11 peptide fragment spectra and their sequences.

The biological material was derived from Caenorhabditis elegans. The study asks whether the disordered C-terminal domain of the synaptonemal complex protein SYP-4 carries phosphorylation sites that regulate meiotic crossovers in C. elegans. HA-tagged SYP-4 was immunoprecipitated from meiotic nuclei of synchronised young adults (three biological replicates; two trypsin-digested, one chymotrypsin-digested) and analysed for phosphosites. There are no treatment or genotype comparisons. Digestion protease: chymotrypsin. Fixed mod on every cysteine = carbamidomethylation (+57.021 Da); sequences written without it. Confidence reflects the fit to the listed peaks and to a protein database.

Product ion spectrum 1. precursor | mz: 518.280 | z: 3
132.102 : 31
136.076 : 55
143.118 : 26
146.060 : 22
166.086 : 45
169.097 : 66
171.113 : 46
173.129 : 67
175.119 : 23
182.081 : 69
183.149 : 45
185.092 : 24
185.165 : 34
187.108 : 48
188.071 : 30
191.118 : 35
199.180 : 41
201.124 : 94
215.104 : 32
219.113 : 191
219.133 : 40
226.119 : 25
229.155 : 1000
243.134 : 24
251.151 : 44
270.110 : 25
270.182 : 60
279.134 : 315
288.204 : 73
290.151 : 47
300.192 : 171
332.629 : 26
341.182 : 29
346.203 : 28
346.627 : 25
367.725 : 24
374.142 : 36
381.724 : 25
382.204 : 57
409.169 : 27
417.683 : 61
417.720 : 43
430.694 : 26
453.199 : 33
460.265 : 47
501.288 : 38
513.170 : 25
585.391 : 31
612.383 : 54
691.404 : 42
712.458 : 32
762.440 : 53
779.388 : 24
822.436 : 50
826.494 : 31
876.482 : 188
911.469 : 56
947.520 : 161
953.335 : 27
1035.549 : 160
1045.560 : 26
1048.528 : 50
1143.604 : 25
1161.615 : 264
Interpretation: IHRNGLANAVDLPY (0.99)
Explained peaks: 136.076 = imm Y, 182.081 = y1, 251.151 = b2, 279.134 = y2, 346.203 = b6^2, 381.724 = b7^2, 691.404 = b6, 762.440 = b7, 876.482 = b8, 947.520 = b9, 1143.604 = b11-18, 1161.615 = b11

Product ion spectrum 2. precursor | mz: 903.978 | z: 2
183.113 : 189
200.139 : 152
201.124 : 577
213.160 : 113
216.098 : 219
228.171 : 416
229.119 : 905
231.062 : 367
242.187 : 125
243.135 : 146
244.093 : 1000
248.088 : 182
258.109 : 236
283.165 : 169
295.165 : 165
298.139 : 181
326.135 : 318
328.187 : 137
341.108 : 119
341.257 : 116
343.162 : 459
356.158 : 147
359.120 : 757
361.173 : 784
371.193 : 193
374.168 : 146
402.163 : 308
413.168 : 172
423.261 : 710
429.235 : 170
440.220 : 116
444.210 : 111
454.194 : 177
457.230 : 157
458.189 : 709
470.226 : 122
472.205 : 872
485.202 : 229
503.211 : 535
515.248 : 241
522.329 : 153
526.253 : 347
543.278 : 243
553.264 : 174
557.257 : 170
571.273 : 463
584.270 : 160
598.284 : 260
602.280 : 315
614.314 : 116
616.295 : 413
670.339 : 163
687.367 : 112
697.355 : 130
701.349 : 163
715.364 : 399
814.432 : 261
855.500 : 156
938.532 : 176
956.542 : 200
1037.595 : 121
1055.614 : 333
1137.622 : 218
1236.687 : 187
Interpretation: LDDQVVTGSQEIVKLY (0.90)
Explained peaks: 201.124 = a2, 229.119 = b2, 295.165 = y2, 326.135 = b3-18, 341.257 = IVK internal, 343.162 = DQV internal, 359.120 = DDQ internal, 371.193 = QEI internal, 374.168 = TGSQ internal, 402.163 = GSQE internal, 423.261 = y3, 444.210 = a4, 454.194 = b4-18, 458.189 = DDQV internal, 472.205 = b4, 522.329 = y4, 543.278 = a5, 553.264 = b5-18, 571.273 = b5, 670.339 = b6, 1137.622 = y10, 1236.687 = y11

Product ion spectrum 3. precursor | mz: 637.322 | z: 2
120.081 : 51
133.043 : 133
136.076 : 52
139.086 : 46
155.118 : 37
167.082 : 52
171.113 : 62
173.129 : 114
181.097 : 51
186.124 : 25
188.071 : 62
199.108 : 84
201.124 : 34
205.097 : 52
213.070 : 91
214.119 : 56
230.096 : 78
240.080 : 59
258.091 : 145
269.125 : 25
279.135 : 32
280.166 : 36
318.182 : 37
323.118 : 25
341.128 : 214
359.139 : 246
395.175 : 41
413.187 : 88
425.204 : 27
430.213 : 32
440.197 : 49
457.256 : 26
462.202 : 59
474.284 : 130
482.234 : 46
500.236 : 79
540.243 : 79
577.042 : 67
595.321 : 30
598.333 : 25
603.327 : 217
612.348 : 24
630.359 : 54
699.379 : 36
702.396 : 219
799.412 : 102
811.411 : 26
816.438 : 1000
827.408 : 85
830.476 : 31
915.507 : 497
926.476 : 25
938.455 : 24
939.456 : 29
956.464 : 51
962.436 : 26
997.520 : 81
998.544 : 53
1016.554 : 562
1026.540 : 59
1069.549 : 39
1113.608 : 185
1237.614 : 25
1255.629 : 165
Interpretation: CPTVNVERLW (0.99)
Explained peaks: 133.043 = a1, 171.113 = PT-28 internal, 173.129 = TV-28 internal, 181.097 = PT-18 internal, 186.124 = VN-28 internal, 199.108 = PT internal, 201.124 = TV internal, 205.097 = y1, 214.119 = VN internal, 230.096 = a2, 240.080 = b2-18, 258.091 = b2, 318.182 = y2, 341.128 = b3-18, 359.139 = b3, 440.197 = b4-18, 457.256 = y3-17, 474.284 = y3, 603.327 = y4, 702.396 = y5, 799.412 = y6-17, 816.438 = y6, 915.507 = y7, 938.455 = b8-18, 956.464 = b8, 998.544 = y8-18, 1016.554 = y8, 1069.549 = b9, 1113.608 = y9

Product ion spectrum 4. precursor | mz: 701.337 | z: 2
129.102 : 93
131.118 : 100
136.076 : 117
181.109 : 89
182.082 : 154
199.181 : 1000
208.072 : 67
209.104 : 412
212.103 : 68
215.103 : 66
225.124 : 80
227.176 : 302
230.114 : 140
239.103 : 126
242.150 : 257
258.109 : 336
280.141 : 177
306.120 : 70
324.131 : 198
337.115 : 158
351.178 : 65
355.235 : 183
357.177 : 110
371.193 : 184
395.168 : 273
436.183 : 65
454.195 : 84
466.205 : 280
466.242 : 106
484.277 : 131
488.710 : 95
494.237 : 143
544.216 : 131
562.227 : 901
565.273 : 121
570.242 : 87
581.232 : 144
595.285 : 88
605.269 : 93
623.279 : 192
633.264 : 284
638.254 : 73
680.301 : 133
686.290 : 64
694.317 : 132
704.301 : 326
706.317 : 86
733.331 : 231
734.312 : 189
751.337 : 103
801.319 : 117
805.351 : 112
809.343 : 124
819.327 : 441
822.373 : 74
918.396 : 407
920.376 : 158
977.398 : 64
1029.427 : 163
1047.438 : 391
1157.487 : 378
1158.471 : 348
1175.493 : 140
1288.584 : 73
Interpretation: ILQEVDAAHADGY (0.99)
Explained peaks: 136.076 = imm Y, 181.109 = AH-28 internal, 182.082 = y1, 199.181 = a2, 209.104 = AH internal, 215.103 = VD internal, 227.176 = b2, 230.114 = QE-28 internal, 239.103 = y2, 242.150 = LQ internal, 258.109 = QE internal, 280.141 = AAH internal, 324.131 = HAD internal, 351.178 = AAHA internal, 355.235 = b3, 357.177 = QEV internal, 371.193 = LQE internal, 395.168 = DAAH internal, 484.277 = b4, 544.216 = y5-18, 562.227 = y5, 633.264 = y6, 686.290 = y7-18, 704.301 = y7, 801.319 = y8-18, 819.327 = y8, 918.396 = y9, 1029.427 = y10-18, 1047.438 = y10, 1157.487 = y11-18, 1158.471 = y11-17, 1175.493 = y11, 1288.584 = y12

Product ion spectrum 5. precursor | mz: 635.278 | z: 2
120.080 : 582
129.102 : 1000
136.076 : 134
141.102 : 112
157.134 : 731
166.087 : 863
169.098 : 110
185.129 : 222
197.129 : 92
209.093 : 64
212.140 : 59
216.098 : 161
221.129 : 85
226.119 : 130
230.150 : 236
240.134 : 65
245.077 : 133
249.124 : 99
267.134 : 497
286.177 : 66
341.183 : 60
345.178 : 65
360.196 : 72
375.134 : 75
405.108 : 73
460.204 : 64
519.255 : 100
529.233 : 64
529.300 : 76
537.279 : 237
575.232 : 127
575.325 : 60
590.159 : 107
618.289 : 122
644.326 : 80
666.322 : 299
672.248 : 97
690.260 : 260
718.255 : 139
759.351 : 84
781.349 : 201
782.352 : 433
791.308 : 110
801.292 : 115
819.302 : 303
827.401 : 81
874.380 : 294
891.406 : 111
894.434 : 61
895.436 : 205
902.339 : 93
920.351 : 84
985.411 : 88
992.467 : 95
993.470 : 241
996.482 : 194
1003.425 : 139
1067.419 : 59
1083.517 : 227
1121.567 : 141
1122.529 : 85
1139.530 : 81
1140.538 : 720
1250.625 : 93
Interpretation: AITKDDDDETF (0.99)
Explained peaks: 120.080 = imm F, 157.134 = a2, 166.087 = y1, 185.129 = b2, 249.124 = y2-18, 267.134 = y2, 286.177 = b3, 345.178 = TKD internal, 460.204 = TKDD internal, 529.300 = b5, 644.326 = b6, 759.351 = b7, 874.380 = b8, 985.411 = b9-18, 1003.425 = b9, 1067.419 = y9-18

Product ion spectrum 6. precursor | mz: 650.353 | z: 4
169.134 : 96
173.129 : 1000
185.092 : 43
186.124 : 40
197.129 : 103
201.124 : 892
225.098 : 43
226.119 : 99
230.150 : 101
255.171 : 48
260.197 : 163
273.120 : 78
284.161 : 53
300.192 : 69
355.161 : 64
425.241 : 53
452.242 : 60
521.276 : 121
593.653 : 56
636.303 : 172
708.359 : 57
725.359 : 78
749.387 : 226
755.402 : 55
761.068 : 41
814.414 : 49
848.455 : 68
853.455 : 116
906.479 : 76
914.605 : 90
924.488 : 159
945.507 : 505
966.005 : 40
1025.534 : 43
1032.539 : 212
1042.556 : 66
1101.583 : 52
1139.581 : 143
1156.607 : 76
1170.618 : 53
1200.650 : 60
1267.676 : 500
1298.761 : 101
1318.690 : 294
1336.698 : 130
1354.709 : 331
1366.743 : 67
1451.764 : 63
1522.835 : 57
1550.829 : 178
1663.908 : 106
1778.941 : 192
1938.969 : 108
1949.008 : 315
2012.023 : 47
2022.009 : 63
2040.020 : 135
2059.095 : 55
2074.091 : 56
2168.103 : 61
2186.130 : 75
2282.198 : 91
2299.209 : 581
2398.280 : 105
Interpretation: SLVPQEVRDKATGGKSPVIDCTKL (0.90)
Explained peaks: 169.134 = VP-28 internal, 173.129 = a2, 185.092 = SP internal, 186.124 = GK internal, 197.129 = VP internal, 201.124 = b2, 226.119 = PQ internal, 230.150 = TK internal, 260.197 = y2, 284.161 = SPV internal, 300.192 = b3, 355.161 = PQE internal, 425.241 = PVID internal, 521.276 = y4, 636.303 = y5, 725.359 = PQEVRD internal, 749.387 = y6, 848.455 = y7, 945.507 = y8, 1032.539 = y9, 1101.583 = y20^2, 2074.091 = y19, 2282.198 = y21-17, 2299.209 = y21, 2398.280 = y22

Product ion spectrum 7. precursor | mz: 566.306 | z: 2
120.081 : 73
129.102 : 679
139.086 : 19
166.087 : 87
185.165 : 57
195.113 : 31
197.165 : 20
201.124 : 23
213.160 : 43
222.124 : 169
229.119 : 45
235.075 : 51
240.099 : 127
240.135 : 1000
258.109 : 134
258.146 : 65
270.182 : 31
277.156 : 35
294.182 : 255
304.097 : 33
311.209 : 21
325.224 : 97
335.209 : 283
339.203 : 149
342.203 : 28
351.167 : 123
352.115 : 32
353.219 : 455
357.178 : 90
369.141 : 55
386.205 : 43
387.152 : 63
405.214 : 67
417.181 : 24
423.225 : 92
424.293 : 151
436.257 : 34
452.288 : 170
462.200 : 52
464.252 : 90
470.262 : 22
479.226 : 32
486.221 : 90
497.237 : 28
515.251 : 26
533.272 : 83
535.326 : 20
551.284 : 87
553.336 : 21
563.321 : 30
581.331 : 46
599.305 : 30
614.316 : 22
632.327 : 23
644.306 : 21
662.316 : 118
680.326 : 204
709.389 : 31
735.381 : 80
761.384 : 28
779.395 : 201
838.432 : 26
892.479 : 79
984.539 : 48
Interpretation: (pyro)-QKIVEQEKF (0.99)
Explained peaks: 120.081 = imm F, 166.087 = y1, 185.165 = IV-28 internal, 201.124 = VE-28 internal, 213.160 = IV internal, 222.124 = b2-18, 229.119 = VE internal, 240.099 = EQ-18 internal, 240.135 = b2, 258.109 = EQ internal, 258.146 = EK internal, 277.156 = y2-17, 294.182 = y2, 325.224 = a3, 335.209 = b3-18, 342.203 = IVE internal, 353.219 = b3, 357.178 = VEQ internal, 369.141 = EQE-18 internal, 386.205 = QEK internal, 387.152 = EQE internal, 405.214 = y3-18, 423.225 = y3, 424.293 = a4, 452.288 = b4, 470.262 = IVEQ internal, 486.221 = VEQE internal, 515.251 = EQEK internal, 533.272 = y4-18, 551.284 = y4, 553.336 = a5, 563.321 = b5-18, 581.331 = b5, 662.316 = y5-18, 680.326 = y5, 709.389 = b6, 761.384 = y6-18, 779.395 = y6, 838.432 = b7, 892.479 = y7

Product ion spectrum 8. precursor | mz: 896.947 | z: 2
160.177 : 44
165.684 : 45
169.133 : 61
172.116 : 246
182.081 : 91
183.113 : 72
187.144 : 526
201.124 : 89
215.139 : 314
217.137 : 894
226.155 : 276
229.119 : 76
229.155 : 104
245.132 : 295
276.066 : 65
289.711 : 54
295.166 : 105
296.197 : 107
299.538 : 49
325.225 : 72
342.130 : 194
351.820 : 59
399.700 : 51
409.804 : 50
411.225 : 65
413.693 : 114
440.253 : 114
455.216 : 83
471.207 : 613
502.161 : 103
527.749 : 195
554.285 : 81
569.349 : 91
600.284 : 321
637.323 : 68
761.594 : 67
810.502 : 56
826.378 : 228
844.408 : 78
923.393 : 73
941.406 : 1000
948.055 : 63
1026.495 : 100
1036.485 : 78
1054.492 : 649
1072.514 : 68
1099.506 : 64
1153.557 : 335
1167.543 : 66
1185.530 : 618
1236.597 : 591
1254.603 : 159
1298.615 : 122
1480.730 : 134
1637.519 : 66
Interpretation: MIPKVDCPEDLVTIY (0.99)
Explained peaks: 182.081 = y1, 217.137 = a2, 245.132 = b2, 295.166 = y2, 325.225 = PKV internal, 342.130 = PED internal, 440.253 = PKVD internal, 455.216 = PEDL internal, 502.161 = DCPE internal, 554.285 = PEDLV internal, 569.349 = b5, 600.284 = PKVDC internal, 844.408 = b7, 1185.530 = b10, 1298.615 = b11, 1480.730 = b13-18

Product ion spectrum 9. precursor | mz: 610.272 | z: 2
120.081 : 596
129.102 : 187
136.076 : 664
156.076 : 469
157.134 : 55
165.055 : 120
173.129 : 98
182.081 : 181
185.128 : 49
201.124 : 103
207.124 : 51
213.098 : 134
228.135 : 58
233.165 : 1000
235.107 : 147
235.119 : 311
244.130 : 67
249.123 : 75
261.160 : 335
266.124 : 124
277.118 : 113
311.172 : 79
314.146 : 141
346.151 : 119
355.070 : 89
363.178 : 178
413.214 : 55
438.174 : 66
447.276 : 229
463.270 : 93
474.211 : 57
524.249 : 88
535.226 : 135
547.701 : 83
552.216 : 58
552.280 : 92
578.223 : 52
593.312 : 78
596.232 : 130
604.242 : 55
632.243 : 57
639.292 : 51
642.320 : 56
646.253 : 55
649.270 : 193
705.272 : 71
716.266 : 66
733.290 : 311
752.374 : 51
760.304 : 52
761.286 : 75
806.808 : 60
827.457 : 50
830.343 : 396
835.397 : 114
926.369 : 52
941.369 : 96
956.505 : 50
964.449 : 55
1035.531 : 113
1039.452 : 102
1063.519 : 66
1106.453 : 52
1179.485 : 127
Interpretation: LFEPHQGDNY (0.99)
Explained peaks: 120.081 = imm F, 136.076 = imm Y, 182.081 = y1, 207.124 = PH-28 internal, 233.165 = a2, 235.119 = PH internal, 249.123 = FE-28 internal, 261.160 = b2, 266.124 = HQ internal, 277.118 = FE internal, 363.178 = PHQ internal, 438.174 = HQGD internal, 535.226 = PHQGD internal, 578.223 = y5-18, 596.232 = y5, 649.270 = PHQGDN internal, 716.266 = y6-17, 733.290 = y6, 752.374 = b6, 830.343 = y7, 941.369 = y8-18, 1106.453 = y9

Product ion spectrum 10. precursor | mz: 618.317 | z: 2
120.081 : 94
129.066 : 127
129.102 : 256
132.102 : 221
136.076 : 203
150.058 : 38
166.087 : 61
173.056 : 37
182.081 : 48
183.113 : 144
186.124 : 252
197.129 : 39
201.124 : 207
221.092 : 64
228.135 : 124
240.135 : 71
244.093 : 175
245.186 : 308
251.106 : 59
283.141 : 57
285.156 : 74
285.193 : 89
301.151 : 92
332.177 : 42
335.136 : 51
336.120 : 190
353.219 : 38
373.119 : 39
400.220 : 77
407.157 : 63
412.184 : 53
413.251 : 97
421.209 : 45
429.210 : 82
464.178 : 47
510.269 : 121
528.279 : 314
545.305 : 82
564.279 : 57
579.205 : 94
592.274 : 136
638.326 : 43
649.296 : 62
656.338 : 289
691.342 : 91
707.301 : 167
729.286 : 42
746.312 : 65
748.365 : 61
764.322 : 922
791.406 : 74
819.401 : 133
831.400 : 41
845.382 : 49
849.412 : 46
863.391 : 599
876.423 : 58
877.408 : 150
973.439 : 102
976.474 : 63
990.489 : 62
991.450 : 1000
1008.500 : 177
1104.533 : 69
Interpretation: GAVGKDQYGDLL (0.99)
Explained peaks: 129.066 = b2, 132.102 = y1, 136.076 = imm Y, 173.056 = GD internal, 186.124 = GK internal, 221.092 = YG internal, 228.135 = b3, 244.093 = DQ internal, 245.186 = y2, 285.156 = b4, 285.193 = VGK internal, 301.151 = GKD internal, 336.120 = YGD internal, 400.220 = VGKD internal, 407.157 = DQY internal, 413.251 = b5, 429.210 = GKDQ internal, 464.178 = DQYG internal, 510.269 = b6-18, 528.279 = b6, 638.326 = b7-18, 656.338 = b7, 791.406 = a8, 819.401 = b8, 876.423 = b9, 973.439 = b10-18, 990.489 = y9-18, 991.450 = b10, 1008.500 = y9, 1104.533 = b11

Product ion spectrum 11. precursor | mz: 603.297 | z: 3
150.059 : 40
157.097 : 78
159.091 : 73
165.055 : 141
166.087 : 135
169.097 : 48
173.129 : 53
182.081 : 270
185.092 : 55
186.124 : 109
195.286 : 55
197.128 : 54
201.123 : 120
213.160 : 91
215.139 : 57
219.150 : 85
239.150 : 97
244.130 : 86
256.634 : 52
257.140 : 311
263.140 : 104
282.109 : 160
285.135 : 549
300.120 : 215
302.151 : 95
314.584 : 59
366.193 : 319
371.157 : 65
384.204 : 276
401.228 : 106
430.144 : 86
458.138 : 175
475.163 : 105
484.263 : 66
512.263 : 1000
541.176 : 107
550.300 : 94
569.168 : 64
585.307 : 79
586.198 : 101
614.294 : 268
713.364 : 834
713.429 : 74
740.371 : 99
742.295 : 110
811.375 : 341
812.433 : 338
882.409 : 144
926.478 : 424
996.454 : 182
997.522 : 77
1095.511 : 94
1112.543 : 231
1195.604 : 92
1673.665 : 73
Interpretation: HFVQPSDANVVREFY (0.99)
Explained peaks: 157.097 = PS-28 internal, 182.081 = y1, 185.092 = PS internal, 256.634 = b4^2, 257.140 = a2, 282.109 = PSD-18 internal, 285.135 = b2, 300.120 = PSD internal, 366.193 = b3-18, 371.157 = PSDA internal, 384.204 = b3, 512.263 = b4, 614.294 = y4, 713.364 = y5, 740.371 = b13^2, 811.375 = b7, 812.433 = y6, 882.409 = b8, 926.478 = y7, 996.454 = b9, 997.522 = y8, 1112.543 = y9